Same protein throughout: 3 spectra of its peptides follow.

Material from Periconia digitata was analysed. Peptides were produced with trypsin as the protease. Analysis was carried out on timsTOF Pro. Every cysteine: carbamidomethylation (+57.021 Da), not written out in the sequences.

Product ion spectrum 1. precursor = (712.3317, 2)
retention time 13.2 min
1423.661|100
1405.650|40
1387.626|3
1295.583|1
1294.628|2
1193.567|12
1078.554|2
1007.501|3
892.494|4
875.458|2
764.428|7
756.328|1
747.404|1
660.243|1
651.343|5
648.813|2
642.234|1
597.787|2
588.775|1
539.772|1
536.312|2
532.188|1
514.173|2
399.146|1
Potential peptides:
#1 ETDADQIDFNKK (99%)
Fragment annotation: y4+ (536.312), y5+ (651.343), y6+ (764.428), y7+ (892.494), y8+ (1007.501), y9+ (1078.554), y9++ (539.772), y10+ (1193.567), y11+ (1294.628), b5+ (532.188), b6+ (660.243), y6-NH3+ (747.404), y7-NH3+ (875.458), y10-NH3++ (588.775), b4-H2O+ (399.146), b5-H2O+ (514.173), b6-H2O+ (642.234), prec+ (1423.661)

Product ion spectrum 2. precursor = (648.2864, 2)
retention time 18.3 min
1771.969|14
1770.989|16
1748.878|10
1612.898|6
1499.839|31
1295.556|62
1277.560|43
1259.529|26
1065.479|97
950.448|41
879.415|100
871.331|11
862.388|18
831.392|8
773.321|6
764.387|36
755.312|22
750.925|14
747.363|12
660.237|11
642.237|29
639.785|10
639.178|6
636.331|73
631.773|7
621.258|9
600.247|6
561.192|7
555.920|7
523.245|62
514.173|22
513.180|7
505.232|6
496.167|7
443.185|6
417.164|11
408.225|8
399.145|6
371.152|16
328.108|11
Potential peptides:
#1 ETDADQIDFNK (99%)
Fragment annotation: y3+ (408.225), y4+ (523.245), y5+ (636.331), y6+ (764.387), y7+ (879.415), y8+ (950.448), y9+ (1065.479), b4+ (417.164), b6+ (660.237), b7+ (773.321), y4-H2O+ (505.232), y6-NH3+ (747.363), y7-NH3+ (862.388), b3-H2O+ (328.108), b4-H2O+ (399.145), b5-H2O+ (514.173), b6-H2O+ (642.237), b7-H2O+ (755.312), b8-NH3+ (871.331), prec-NH3++ (639.785)

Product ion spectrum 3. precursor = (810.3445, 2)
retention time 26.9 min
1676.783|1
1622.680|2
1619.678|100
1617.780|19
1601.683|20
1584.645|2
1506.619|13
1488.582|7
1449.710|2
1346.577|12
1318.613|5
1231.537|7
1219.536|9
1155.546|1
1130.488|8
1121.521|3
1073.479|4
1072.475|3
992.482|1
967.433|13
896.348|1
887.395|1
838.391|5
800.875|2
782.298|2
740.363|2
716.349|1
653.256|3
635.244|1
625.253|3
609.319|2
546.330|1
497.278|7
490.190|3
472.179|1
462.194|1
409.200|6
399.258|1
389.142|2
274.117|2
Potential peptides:
#1 LCDTYENDSIFDK (99%)
Fragment annotation: y3+ (409.200), y5+ (609.319), y7+ (838.391), y8+ (967.433), y9+ (1130.488), y10+ (1231.537), y11+ (1346.577), y12+ (1506.619), b2+ (274.117), b3+ (389.142), b4+ (490.190), b5+ (653.256), b6+ (782.298), b7+ (896.348), y12-H2O+ (1488.582), b4-H2O+ (472.179), b5-H2O+ (635.244), prec+ (1619.678)
Likely interfering peptide: VSLVFGQM[Oxidation]NEPPGAR [z=2] - b4+ (399.258), y5+ (497.278), y7+ (740.363), y8+ (887.395), b9+ (992.482), y10+ (1072.475), b10+ (1121.521), y11+ (1219.536), y12+ (1318.613)

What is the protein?
Protein phosphatase PP2A regulatory subunit B (PDIGIT_LOCUS4579, A0A9W4XK77).

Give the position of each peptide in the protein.
LCDTYENDSIFDK (344-356), ETDADQIDFNK (445-455), ETDADQIDFNKK (445-456).

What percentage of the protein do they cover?
The sequence coverage is 25 of 483 residues, equal to 5%.